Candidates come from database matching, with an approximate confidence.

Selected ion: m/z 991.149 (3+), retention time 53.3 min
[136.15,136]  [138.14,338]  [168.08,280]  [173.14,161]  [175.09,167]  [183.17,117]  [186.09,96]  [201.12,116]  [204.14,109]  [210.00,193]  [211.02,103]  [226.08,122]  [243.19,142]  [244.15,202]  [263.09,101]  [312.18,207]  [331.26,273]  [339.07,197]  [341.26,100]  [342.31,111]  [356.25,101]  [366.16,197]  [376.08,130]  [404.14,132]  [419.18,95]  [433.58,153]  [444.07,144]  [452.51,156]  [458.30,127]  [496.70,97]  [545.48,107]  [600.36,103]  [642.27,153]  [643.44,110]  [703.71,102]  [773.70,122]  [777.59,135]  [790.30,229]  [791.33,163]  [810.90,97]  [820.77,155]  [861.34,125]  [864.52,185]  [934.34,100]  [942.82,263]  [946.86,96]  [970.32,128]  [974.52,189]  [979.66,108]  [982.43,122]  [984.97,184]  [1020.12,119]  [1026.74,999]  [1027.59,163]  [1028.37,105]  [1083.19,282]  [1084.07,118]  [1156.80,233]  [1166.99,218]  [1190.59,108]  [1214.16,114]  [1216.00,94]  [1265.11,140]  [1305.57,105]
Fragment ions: 175.09: y1, 404.14: y3, 861.34: y7, 1190.59: y10, 1305.57: y11, 777.59: y13 2+, 820.77: y14 2+, 864.52: y15 2+, 942.82: y17 2+, 1026.74: y19 2+, 1083.19: y20 2+, 1156.80: y21 2+, 1214.16: y22 2+, 1265.11: y23 2+, 201.12: b2, 444.07: b4, 183.17: b2-H2O, 312.18: b3-H2O, 642.27: b6-H2O, 790.30: b7-NH3, 974.52: b9-NH3, 173.14: a2
Matches:
1) LSENTDFLAPGVSSFTDSNQQESITKR, 99%
Chemical formula: C126H199N35O48
Theoretical neutral mass: 2970.4207 Da
Intensity explained: 43%
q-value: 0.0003
Residues the ladder does not order: L1-S2, E3-N4, A9-P10, G11-V12, F15-T16, S18-Q20, Q21-I24, T25-K26

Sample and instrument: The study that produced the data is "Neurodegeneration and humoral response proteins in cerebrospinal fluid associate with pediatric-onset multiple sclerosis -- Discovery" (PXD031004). The material is from Homo sapiens. Experimental condition: material: cerebrospinal fluid; time: first demyelinating attack. Proteins were subjected to digestion with trypsin. Source instrument: Orbitrap Fusion. Low-resolution MS/MS; allow 0.5 m/z on fragment masses.